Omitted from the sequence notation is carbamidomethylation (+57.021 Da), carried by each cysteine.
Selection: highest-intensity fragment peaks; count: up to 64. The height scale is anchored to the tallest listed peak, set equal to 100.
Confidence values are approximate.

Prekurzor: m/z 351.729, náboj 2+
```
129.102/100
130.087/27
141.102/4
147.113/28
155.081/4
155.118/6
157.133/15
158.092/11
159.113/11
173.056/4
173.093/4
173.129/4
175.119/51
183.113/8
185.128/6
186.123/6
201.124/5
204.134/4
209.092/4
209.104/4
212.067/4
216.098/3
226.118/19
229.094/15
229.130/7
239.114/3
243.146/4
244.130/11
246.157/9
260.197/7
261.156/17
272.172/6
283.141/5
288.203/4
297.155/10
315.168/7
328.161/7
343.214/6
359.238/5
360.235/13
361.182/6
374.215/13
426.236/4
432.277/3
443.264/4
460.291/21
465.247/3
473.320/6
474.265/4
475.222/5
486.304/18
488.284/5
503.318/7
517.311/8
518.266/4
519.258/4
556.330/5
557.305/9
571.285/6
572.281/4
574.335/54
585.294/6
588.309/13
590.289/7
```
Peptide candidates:
1. KAATALK | 90%
Mods: none
Calculated mass: 701.4436 Da
Bonds covered: 4 of 6
Protein match: Protein disulfide-isomerase A6 (Pdia6, Q922R8)
Location: 67-73
Organism: Mus musculus
Residues whose order the peaks leave open: K1-A2, T4-A5
Identified fragments: 129.102 [y1-H2O], 147.113 [y1], 130.087 [y1-NH3], 183.113 [b2-NH3], 260.197 [y2], 503.318 [y5], 343.214 [precursor-NH3^2+], 443.264 [b5], 426.236 [b5-NH3], 432.277 [y4]

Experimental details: Sample origin: Mus musculus. Proteolysis was carried out with trypsin. Note that the data were acquired on Q Exactive with HCD fragmentation.